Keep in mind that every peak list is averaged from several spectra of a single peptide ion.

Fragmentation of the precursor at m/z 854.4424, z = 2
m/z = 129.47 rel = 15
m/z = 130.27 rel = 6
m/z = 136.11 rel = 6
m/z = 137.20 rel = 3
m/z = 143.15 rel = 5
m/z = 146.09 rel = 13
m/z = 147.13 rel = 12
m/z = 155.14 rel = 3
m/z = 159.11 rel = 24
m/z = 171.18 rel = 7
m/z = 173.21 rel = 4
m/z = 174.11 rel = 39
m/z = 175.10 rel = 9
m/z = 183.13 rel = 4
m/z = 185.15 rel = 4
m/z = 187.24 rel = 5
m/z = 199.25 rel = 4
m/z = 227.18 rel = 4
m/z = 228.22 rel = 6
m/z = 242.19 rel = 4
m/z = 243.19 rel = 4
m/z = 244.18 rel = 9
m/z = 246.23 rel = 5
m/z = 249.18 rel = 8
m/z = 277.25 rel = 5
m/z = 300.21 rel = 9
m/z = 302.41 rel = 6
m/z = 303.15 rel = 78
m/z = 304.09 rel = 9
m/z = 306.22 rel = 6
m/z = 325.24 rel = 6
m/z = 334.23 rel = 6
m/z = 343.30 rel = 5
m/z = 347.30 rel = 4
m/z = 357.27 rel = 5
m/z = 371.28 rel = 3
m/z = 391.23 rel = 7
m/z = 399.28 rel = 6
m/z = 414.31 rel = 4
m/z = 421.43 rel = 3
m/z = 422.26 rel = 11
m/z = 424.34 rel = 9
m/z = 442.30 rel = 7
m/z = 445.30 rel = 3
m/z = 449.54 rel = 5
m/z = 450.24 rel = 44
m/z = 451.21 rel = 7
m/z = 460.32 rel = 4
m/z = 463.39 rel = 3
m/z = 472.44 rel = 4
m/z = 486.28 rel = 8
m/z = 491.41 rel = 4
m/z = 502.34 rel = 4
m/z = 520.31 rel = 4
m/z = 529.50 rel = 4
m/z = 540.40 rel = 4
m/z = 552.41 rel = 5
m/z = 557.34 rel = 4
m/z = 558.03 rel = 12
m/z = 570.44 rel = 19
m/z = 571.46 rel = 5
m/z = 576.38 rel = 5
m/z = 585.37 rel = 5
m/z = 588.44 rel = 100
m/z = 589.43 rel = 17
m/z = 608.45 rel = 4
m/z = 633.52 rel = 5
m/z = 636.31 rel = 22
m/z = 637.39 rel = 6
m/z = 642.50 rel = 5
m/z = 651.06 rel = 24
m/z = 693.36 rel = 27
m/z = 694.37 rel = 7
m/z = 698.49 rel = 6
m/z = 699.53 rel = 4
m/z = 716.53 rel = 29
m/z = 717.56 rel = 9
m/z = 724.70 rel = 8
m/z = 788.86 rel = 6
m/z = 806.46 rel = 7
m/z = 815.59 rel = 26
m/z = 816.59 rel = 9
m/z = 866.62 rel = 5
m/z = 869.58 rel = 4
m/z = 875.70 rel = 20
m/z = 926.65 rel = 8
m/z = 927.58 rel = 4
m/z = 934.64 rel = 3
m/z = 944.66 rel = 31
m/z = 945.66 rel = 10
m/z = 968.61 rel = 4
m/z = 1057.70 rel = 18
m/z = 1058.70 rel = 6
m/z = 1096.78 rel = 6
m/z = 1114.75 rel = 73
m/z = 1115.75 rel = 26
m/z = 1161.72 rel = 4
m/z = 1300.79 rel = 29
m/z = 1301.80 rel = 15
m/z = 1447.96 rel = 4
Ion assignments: [(246.23, "y2 +VK"), (347.30, "y3 +T"), (491.41, "y5 +GS"), (588.44, "y6 +P"), (716.53, "y7 +K"), (815.59, "y8 +V"), (944.66, "y9 +E"), (1057.70, "y10 +L"), (529.50, "y10^2+"), (1114.75, "y11 +G"), (558.03, "y11^2+"), (1300.79, "y12 +W"), (651.06, "y12^2+"), (1447.96, "y13 +F"), (724.70, "y13^2+"), (228.22, "y2-H2O"), (570.44, "y6-H2O"), (698.49, "y7-H2O"), (926.65, "y9-H2O"), (1096.78, "y11-H2O"), (244.18, "b2-NH3"), (576.38, "b4-H2O"), (159.11, "W immonium"), (589.43, "y6 13C"), (717.56, "y7 13C"), (816.59, "y8 13C"), (945.66, "y9 13C"), (1058.70, "y10 13C"), (1115.75, "y11 13C"), (1301.80, "y12 13C")]
Candidates, best first:
#1 MEFWGLEVKPGSTVK [0.99]
PTMs: none; Calculated mass: 1706.8702 Da; Matched intensity: 48%; Residues whose order the peaks leave open: M1-E2, G11-S12, V14-K15

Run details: Source species: Zea mays. MS/MS fragmentation: HCD. Low-resolution MS/MS; allow 0.5 m/z on fragment masses.